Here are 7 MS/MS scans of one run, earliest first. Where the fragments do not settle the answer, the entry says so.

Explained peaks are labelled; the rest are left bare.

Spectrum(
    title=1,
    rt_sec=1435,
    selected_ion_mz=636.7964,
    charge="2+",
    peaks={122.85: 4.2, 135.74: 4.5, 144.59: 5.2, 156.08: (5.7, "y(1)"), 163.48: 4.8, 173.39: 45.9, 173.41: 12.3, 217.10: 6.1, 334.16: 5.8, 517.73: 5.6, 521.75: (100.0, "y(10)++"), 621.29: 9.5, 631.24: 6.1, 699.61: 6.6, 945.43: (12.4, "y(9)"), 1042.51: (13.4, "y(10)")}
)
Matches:
* TEPPVSNSAFSH (confidence 75%)
* something unlisted (confidence 25%)
Neutral mass: 1271.578 Da

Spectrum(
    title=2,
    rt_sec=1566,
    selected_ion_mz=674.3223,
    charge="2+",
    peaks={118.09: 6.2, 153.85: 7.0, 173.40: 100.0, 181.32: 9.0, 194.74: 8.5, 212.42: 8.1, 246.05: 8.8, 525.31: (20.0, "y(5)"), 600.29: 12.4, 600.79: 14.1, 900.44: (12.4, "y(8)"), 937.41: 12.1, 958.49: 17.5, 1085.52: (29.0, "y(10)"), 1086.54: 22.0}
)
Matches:
* VYGQMDEPPGVR (confidence 85%)
* something unlisted (confidence 15%)
Molecular formula: C58H90N16O19S
Calculated mass: 1346.6289 Da
Matched intensity: 21%
Neutral mass: 1346.630 Da
Residues whose order the peaks leave open: V1-Y2, G3-Q4, M5-E7, P8-R12

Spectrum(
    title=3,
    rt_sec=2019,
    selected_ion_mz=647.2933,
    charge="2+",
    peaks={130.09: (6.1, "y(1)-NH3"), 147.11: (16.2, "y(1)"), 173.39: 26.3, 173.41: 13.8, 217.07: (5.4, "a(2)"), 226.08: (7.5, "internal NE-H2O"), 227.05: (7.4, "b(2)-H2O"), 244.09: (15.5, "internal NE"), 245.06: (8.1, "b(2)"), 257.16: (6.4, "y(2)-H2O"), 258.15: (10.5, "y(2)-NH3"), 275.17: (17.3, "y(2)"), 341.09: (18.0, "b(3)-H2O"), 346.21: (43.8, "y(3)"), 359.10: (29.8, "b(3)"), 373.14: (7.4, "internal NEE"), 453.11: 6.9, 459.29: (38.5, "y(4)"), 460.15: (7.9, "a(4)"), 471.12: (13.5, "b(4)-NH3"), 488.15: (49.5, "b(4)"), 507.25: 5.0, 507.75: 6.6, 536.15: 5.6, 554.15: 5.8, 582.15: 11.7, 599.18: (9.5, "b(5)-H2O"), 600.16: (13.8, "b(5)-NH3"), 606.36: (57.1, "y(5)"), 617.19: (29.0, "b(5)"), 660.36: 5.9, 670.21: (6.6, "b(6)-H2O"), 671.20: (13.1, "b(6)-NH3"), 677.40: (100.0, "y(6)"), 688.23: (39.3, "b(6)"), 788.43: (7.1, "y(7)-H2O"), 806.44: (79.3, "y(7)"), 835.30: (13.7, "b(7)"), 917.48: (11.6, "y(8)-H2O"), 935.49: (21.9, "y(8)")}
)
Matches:
* C[Pyro-carbamidomethyl]TNEEAFLAQK (confidence 75%)
* something unlisted (confidence 25%)
Neutral mass: 1292.572 Da

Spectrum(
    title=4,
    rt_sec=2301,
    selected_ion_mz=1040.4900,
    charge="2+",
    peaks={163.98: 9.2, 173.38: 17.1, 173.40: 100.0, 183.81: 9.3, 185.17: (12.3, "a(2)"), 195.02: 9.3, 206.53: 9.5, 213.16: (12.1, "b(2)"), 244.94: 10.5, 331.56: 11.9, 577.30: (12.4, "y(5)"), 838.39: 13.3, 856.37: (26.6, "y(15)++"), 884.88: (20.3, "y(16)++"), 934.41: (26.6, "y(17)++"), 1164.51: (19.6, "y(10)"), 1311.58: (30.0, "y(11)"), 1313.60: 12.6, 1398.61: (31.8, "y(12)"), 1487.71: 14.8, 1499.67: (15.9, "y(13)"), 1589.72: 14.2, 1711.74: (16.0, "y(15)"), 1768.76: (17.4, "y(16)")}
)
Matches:
* LVVGPDTSFEDDIDDSISR (confidence 90%)
Molecular formula: C88H138N22O36
Calculated mass: 2078.9644 Da
Matched intensity: 51%
Neutral mass: 2078.965 Da
Residues whose order the peaks leave open: L1-V2, P5-D6, E10-D14, D15-R19

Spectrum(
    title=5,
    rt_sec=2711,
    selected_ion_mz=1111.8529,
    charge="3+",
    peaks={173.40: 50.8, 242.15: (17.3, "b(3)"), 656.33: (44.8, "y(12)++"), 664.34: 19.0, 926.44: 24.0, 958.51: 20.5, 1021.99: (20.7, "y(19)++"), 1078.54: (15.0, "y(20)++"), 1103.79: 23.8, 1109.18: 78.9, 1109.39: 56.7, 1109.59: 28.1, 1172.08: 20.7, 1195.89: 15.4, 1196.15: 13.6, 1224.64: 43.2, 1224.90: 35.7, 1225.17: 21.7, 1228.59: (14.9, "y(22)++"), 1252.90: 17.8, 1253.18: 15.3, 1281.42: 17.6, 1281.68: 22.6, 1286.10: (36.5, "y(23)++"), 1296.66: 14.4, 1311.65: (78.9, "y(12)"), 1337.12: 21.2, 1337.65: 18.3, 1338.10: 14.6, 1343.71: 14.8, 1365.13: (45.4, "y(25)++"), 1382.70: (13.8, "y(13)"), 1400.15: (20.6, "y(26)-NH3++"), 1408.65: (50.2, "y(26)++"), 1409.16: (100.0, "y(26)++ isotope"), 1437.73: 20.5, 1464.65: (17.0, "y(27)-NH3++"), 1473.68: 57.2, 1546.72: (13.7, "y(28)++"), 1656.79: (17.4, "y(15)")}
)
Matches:
* AGIFESGTN[Deamidated]NWIAAMLNC[Carbamidomethyl]APGTTSC[Carbamidomethyl]PSHLVR (confidence 80%)
* AGIFESGTNN[Deamidated]WIAAMLNC[Carbamidomethyl]APGTTSC[Carbamidomethyl]PSHLVR (confidence 5%)
The fragments leave the site open.
Neutral mass: 3332.537 Da

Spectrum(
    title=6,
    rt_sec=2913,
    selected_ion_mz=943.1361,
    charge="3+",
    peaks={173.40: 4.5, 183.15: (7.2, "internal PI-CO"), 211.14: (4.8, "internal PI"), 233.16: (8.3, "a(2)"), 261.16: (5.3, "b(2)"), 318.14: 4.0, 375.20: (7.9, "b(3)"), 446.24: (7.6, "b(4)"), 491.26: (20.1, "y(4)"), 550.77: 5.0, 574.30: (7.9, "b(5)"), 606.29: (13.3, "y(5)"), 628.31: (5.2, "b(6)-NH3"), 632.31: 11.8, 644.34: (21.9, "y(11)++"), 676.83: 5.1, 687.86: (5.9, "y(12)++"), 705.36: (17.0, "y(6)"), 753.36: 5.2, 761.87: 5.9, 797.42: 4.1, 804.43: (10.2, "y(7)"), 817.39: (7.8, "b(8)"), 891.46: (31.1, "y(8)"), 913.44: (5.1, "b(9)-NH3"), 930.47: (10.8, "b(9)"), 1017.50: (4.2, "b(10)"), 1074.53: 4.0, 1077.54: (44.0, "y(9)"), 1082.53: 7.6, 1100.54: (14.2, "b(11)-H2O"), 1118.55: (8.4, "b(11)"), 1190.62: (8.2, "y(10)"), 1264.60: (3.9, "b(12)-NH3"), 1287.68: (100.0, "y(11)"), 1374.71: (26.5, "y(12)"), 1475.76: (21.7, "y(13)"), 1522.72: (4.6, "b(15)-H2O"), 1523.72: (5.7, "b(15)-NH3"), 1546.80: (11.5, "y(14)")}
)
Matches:
* FLNAQAGDLSTYATSPIWSVVDGPW[Trp->Kynurenin]K (confidence 85%)
* something unlisted (confidence 15%)
Molecular formula: C130H191N31O40
Calculated mass: 2826.3865 Da
Matched intensity: 89%
Neutral mass: 2826.386 Da
Residues whose order the peaks leave open: F1-L2, A6-D8, G23-K26

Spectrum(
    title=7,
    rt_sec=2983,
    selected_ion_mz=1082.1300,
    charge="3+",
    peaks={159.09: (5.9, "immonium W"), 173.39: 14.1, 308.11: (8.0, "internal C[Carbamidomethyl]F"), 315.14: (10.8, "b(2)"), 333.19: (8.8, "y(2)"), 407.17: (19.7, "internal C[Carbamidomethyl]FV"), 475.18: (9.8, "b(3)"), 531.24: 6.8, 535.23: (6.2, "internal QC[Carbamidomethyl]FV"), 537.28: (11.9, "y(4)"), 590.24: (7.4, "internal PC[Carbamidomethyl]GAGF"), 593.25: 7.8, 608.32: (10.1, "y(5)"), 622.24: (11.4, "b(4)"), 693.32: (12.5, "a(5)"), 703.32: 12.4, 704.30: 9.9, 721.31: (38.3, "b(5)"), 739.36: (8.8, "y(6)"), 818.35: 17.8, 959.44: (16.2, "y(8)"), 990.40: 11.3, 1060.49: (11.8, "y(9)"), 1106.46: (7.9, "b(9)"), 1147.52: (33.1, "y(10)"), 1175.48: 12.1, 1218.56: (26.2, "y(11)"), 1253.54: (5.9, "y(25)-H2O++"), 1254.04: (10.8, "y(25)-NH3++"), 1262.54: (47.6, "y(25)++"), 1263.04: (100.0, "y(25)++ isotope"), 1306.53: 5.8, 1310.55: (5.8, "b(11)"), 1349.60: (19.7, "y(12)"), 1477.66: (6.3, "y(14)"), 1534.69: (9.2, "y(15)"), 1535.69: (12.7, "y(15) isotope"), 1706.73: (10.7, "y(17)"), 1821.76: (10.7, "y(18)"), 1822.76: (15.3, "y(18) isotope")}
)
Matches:
* WQC[Carbamidomethyl]FVPC[Carbamidomethyl]GAGFLN[Deamidated]GN[Deamidated]GGAMASTGYMAGFWK (confidence 98%)
Molecular formula: C146H202N36O41S4
Calculated mass: 3243.3711 Da
Matched intensity: 84%
Neutral mass: 3243.368 Da
Residues whose order the peaks leave open: W1-Q2, P6-A9, G10-F11, G14-N15, G17-A18, G23-Y24, G27-F28, W29-K30

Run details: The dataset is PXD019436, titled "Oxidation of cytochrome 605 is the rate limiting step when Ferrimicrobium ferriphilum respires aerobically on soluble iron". Taxonomy: Ferrimicrobium acidiphilum DSM 19497. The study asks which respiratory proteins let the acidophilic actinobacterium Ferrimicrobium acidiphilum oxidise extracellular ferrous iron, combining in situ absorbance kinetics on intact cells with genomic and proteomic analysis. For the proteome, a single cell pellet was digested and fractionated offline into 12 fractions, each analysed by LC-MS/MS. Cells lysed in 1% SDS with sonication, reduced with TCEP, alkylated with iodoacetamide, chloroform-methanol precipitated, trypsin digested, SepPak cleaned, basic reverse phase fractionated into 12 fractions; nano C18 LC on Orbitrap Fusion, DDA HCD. Sample details: run type: fraction series; strain: DSM 19497; material: cells; fraction: basic reverse phase fraction 05. Digestion protease: trypsin. Acquisition details: instrument Orbitrap Fusion, fragmentation HCD.